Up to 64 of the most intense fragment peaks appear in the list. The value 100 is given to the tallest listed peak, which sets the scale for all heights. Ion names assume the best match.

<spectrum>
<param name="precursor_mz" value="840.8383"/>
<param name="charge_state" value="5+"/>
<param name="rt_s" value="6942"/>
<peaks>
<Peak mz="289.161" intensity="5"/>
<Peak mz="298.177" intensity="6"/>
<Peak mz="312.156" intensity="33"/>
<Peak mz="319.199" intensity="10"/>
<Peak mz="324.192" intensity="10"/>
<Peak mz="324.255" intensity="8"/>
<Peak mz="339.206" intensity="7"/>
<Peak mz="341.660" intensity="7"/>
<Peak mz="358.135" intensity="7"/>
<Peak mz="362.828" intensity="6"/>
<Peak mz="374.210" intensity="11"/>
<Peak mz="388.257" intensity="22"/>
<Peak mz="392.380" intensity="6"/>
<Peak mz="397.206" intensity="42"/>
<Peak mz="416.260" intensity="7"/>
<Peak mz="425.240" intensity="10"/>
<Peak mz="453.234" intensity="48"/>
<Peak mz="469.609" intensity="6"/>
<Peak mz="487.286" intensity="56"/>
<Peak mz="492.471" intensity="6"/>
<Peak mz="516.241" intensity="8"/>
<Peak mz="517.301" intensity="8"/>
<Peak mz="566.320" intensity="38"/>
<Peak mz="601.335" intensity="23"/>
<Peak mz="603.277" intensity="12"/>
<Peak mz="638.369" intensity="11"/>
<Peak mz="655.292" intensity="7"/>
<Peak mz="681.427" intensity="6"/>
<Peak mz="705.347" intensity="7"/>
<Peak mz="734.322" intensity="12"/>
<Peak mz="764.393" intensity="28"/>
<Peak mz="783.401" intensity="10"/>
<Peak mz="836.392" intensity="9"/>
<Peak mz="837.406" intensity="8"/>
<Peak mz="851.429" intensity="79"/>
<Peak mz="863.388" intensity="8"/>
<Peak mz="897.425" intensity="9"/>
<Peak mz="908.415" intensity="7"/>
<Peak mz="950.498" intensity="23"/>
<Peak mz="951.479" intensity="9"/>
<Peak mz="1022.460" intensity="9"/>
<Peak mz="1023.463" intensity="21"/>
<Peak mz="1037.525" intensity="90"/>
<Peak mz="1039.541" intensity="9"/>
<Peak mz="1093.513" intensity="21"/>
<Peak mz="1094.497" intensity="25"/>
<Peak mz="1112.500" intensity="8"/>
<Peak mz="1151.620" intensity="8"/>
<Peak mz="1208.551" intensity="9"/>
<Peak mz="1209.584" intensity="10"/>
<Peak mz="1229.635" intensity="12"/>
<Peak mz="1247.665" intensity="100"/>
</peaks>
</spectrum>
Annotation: {"319.20": "y3 +TAK", "601.34": "y6 +NPA", "764.39": "y7 +Y", "851.43": "y8 +S", "950.50": "y9 +V", "1037.53": "y10 +S", "1247.67": "y12 +PI", "374.21": "b3 +LYP", "487.29": "b4 +I", "1229.64": "y12-H2O", "298.18": "internal PIS", "312.16": "internal PVD", "358.14": "internal AN[Deamidated]GN", "397.21": "internal PIAN[Deamidated]", "425.24": "internal PVDI"}
Match: LYPIAN[Deamidated]GNNQSPVDIKTSETKHDTSLKPISVSYNPATAK - 25%; else LYPIANGNNQSPVDIKTSETKHDTSLKPISVSYNPATAK selected as M+1 - 20%; else LYPIANGN[Deamidated]NQSPVDIKTSETKHDTSLKPISVSYNPATAK - 5%; else LYPIANGNN[Deamidated]QSPVDIKTSETKHDTSLKPISVSYNPATAK - 5%; else something else - 45%

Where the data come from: Sample: Homo sapiens. Sample conditions: material: colon mucosa biopsy (sigmoid); clinical group: ulcerative colitis (non-inflamed tissue); method: nanoLC C18, Q Exactive Plus, positive DDA, label-free. Protease: trypsin. Fragmented by HCD.